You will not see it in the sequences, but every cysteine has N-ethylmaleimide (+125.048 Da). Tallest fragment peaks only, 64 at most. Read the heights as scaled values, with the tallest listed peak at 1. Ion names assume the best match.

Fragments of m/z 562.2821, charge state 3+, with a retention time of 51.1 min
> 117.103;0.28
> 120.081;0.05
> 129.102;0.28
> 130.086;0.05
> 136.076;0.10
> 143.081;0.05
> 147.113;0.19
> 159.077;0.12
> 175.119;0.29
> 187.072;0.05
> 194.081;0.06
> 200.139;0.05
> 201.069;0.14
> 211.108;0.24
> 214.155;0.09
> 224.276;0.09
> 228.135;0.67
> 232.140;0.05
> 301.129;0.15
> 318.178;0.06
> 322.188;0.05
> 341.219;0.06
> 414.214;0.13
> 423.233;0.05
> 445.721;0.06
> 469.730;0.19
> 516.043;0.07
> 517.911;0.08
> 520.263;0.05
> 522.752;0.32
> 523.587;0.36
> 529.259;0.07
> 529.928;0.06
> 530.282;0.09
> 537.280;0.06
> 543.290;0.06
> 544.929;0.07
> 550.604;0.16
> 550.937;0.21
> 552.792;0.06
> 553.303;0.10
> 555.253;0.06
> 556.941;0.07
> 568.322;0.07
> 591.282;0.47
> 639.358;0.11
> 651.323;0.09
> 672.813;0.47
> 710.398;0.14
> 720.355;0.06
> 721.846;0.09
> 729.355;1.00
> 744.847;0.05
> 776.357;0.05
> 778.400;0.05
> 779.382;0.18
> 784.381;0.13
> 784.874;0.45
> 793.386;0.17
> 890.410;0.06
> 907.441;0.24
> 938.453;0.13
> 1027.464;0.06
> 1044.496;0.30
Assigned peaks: immonium F (120.081) | immonium Y (136.076) | y1 (175.119) | a2 (200.139) | b2-17 (211.108) | b2 (228.135) | int. YH (301.129) | y2 (322.188) | b3 (341.219) | int. IYH (414.214) | y3 (423.233) | y8(2+) (522.752) | y12(3+) (529.259) | y4 (537.280) | y9(2+) (591.282) | y5 (651.323) | y10(2+) (672.813) | y11-18(2+) (720.355) | y11(2+) (729.355) | b6 (778.400) | y6 (779.382) | y12-18(2+) (784.381) | y12-17(2+) (784.874) | y12(2+) (793.386) | y7-17 (890.410) | y7 (907.441) | y8-17 (1027.464) | y8 (1044.496)
Top candidate: VQIYHHQQNNTFR (confidence 0.99)
Formula: C74H109N25O21 | Monoisotopic mass: 1683.8230 Da | Explained intensity: 61% | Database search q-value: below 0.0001 | Protein: Protein enabled (ena, Q8T4F7) | Species: Drosophila melanogaster

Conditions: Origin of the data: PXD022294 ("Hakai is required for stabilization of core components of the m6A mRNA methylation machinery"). The specimen is from Drosophila melanogaster. Conditions of this sample: strain: S2R+; material: cells; genotype: control knockdown (lacZ dsRNA). Enzymatic digestion was performed using trypsin. Spectra were recorded on Q Exactive Plus using HCD fragmentation.